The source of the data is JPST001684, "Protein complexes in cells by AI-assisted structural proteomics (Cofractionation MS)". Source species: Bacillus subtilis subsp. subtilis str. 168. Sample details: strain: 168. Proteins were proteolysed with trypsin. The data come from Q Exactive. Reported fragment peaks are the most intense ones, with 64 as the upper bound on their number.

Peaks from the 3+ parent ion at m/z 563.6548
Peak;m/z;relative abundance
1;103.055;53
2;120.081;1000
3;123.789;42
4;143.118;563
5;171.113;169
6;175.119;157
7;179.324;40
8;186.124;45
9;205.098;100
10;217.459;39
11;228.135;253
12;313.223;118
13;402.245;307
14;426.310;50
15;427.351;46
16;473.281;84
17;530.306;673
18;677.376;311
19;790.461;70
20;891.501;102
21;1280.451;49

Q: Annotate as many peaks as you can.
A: 175.119 = y1 +R; 402.245 = y4 +GAV; 473.281 = y5 +A; 530.306 = y6 +G; 677.376 = y7 +F; 790.461 = y8 +L; 891.501 = y9 +T; 171.113 = b2 +GL; 228.135 = b3 +G; 143.118 = a2; 205.098 = int(FG); 120.081 = imm(F)

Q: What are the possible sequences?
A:
- GLGIINVMTLFGAGAVR (prob. 99%)

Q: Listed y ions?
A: y1, y4, y5, y6, y7, y8 and y9.

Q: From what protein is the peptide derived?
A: HPr kinase/phosphorylase (hprK, O34483), residues 205 to 221.

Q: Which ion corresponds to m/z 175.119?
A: m/z 175.119 corresponds to y1, i.e. the last residue (R), charge 1+.